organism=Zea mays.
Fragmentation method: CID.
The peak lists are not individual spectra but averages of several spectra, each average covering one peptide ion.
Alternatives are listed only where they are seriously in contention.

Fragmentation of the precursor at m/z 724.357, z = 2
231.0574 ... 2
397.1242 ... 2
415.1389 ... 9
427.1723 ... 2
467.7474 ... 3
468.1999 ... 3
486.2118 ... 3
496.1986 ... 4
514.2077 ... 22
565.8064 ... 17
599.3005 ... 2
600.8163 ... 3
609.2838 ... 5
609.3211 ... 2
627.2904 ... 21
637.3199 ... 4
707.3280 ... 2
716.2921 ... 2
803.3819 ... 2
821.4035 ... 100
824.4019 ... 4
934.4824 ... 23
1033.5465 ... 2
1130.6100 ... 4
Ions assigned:
y5 637.3199
y7 +PS 821.4035
y8 +L 934.4824
y8++ 467.7474
y9 +V 1033.5465
y10 +P 1130.6100
y10++ 565.8064
y11++ +S 609.3211
b2 +DD 231.0574
b4 +SP 415.1389
b5 +V 514.2077
b6 +L 627.2904
y6-NH3 707.3280
b4-H2O 397.1242
b5-H2O 496.1986
b6-H2O 609.2838
a5 486.2118
a6 599.3005
Peptide call: DDSPVLPSPTTYR (confidence 99%)
Modifications: none; Elemental formula: C63H98N16O23; Explained intensity: 94%; Bonds covered: 6 of 12; Residues whose order the peaks leave open: P7-S8, P9-R13